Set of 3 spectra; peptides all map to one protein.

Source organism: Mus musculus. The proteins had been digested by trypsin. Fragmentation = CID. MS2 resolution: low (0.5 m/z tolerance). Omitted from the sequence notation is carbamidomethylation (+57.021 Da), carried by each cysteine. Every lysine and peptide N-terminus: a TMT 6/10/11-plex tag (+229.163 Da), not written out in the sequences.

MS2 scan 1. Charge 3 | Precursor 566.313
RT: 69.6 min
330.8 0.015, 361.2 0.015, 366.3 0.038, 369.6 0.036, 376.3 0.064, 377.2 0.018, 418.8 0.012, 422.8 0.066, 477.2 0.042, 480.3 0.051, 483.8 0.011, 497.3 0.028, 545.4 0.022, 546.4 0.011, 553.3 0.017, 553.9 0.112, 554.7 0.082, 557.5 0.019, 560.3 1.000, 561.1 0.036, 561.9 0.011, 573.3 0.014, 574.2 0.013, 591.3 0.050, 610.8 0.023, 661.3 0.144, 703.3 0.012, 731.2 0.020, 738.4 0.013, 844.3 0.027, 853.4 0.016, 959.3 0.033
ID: TSQNALDFNTK, 0.99
Fragment annotation:
330.8 0.015 <?>, 361.2 0.015 <?>, 366.3 0.038 <b(5)^2+>, 369.6 0.036 <y(4)^2+>, 376.3 0.064 <y(1)>, 377.2 0.018 <y(1) iso1>, 418.8 0.012 <?>, 422.8 0.066 <b(6)^2+>, 477.2 0.042 <y(2)>, 480.3 0.051 <b(7)^2+>, 483.8 0.011 <?>, 497.3 0.028 <?>, 545.4 0.022 <?>, 546.4 0.011 <?>, 553.3 0.017 <?>, 553.9 0.112 <b(8)^2+>, 554.7 0.082 <?>, 557.5 0.019 <?>, 560.3 1.000 <precursor-H2O^3+>, 561.1 0.036 <?>, 561.9 0.011 <?>, 573.3 0.014 <?>, 574.2 0.013 <?>, 591.3 0.050 <y(3)>, 610.8 0.023 <b(9)^2+>, 661.3 0.144 <b(10)^2+>, 703.3 0.012 <?>, 731.2 0.020 <b(5)>, 738.4 0.013 <?>, 844.3 0.027 <b(6)>, 853.4 0.016 <?>, 959.3 0.033 <b(7)>

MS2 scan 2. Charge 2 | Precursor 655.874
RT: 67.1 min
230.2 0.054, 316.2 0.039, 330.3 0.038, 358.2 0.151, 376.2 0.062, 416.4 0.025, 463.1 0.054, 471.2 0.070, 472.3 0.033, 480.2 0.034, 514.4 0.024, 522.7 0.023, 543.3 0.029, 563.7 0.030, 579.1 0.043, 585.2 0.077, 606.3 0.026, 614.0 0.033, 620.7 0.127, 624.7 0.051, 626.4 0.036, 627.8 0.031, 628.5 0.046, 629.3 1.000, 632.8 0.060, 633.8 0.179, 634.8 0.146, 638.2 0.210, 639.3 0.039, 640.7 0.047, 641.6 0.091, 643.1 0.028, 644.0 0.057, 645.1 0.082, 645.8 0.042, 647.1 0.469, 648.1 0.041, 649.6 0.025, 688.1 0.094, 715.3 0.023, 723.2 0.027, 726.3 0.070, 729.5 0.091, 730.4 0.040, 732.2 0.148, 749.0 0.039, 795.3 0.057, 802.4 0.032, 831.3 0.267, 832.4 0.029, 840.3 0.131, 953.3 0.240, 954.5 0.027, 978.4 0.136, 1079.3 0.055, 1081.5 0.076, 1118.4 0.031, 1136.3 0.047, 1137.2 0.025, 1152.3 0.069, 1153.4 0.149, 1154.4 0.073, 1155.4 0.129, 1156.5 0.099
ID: QLNFVFTGR, 0.99
Fragment annotation:
230.2 0.054 <?>, 316.2 0.039 <?>, 330.3 0.038 <?>, 358.2 0.151 <b(1)>, 376.2 0.062 <?>, 416.4 0.025 <?>, 463.1 0.054 <y(4)-NH3>, 471.2 0.070 <b(2)>, 472.3 0.033 <?>, 480.2 0.034 <y(4)>, 514.4 0.024 <?>, 522.7 0.023 <?>, 543.3 0.029 <?>, 563.7 0.030 <?>, 579.1 0.043 <y(5)>, 585.2 0.077 <b(3)>, 606.3 0.026 <?>, 614.0 0.033 <?>, 620.7 0.127 <?>, 624.7 0.051 <?>, 626.4 0.036 <?>, 627.8 0.031 <?>, 628.5 0.046 <?>, 629.3 1.000 <?>, 632.8 0.060 <?>, 633.8 0.179 <?>, 634.8 0.146 <?>, 638.2 0.210 <?>, 639.3 0.039 <?>, 640.7 0.047 <?>, 641.6 0.091 <?>, 643.1 0.028 <?>, 644.0 0.057 <?>, 645.1 0.082 <?>, 645.8 0.042 <?>, 647.1 0.469 <precursor-H2O^2+>, 648.1 0.041 <?>, 649.6 0.025 <?>, 688.1 0.094 <?>, 715.3 0.023 <b(4)-NH3>, 723.2 0.027 <?>, 726.3 0.070 <y(6)>, 729.5 0.091 <?>, 730.4 0.040 <?>, 732.2 0.148 <b(4)>, 749.0 0.039 <?>, 795.3 0.057 <?>, 802.4 0.032 <?>, 831.3 0.267 <b(5)>, 832.4 0.029 <b(5) iso1>, 840.3 0.131 <y(7)>, 953.3 0.240 <y(8)>, 954.5 0.027 <y(8) iso1>, 978.4 0.136 <b(6)>, 1079.3 0.055 <?>, 1081.5 0.076 <?>, 1118.4 0.031 <b(8)-H2O>, 1136.3 0.047 <?>, 1137.2 0.025 <?>, 1152.3 0.069 <?>, 1153.4 0.149 <?>, 1154.4 0.073 <?>, 1155.4 0.129 <?>, 1156.5 0.099 <?>

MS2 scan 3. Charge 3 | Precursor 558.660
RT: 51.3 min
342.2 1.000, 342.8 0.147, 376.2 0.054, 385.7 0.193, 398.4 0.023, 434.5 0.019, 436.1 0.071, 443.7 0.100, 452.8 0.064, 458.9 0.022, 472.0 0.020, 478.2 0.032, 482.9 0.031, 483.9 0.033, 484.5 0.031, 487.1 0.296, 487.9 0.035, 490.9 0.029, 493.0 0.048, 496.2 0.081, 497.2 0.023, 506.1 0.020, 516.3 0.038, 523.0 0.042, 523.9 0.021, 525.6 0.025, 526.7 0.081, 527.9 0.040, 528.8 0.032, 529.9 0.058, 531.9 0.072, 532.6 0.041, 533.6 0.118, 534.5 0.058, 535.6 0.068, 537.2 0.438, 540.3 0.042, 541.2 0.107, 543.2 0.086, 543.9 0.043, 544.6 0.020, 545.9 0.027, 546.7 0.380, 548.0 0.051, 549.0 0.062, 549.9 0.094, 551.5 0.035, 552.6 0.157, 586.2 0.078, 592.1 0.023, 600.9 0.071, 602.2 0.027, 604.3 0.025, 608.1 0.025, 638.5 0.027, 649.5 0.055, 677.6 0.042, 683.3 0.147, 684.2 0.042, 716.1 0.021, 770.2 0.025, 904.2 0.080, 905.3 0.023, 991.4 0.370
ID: LMQNSTSPPLK, 0.99
Fragment annotation:
342.2 1.000 <y(4)^2+>, 342.8 0.147 <?>, 376.2 0.054 <y(1)>, 385.7 0.193 <y(5)^2+>, 398.4 0.023 <?>, 434.5 0.019 <?>, 436.1 0.071 <y(6)^2+>, 443.7 0.100 <b(6)-H2O^2+>, 452.8 0.064 <?>, 458.9 0.022 <?>, 472.0 0.020 <?>, 478.2 0.032 <?>, 482.9 0.031 <?>, 483.9 0.033 <?>, 484.5 0.031 <?>, 487.1 0.296 <b(7)-H2O^2+>, 487.9 0.035 <?>, 490.9 0.029 <?>, 493.0 0.048 <?>, 496.2 0.081 <b(7)^2+>, 497.2 0.023 <?>, 506.1 0.020 <?>, 516.3 0.038 <?>, 523.0 0.042 <?>, 523.9 0.021 <?>, 525.6 0.025 <?>, 526.7 0.081 <?>, 527.9 0.040 <?>, 528.8 0.032 <?>, 529.9 0.058 <?>, 531.9 0.072 <?>, 532.6 0.041 <?>, 533.6 0.118 <?>, 534.5 0.058 <?>, 535.6 0.068 <?>, 537.2 0.438 <y(8)^2+>, 540.3 0.042 <?>, 541.2 0.107 <?>, 543.2 0.086 <?>, 543.9 0.043 <?>, 544.6 0.020 <?>, 545.9 0.027 <?>, 546.7 0.380 <?>, 548.0 0.051 <?>, 549.0 0.062 <?>, 549.9 0.094 <?>, 551.5 0.035 <?>, 552.6 0.157 <precursor-H2O^3+>, 586.2 0.078 <y(3)>, 592.1 0.023 <?>, 600.9 0.071 <?>, 602.2 0.027 <?>, 604.3 0.025 <?>, 608.1 0.025 <?>, 638.5 0.027 <?>, 649.5 0.055 <?>, 677.6 0.042 <?>, 683.3 0.147 <y(4)>, 684.2 0.042 <y(4) iso1>, 716.1 0.021 <b(4)>, 770.2 0.025 <y(5)>, 904.2 0.080 <b(6)>, 905.3 0.023 <b(6) iso1>, 991.4 0.370 <b(7)>

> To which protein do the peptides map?
Phospholipid-transporting ATPase IA (Atp8a1, P70704).

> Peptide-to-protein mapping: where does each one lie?
LMQNSTSPPLK (276-286), QLNFVFTGR (517-525), TSQNALDFNTK (929-939).

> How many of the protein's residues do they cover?
Out of 1164 residues, 31; that is 3%.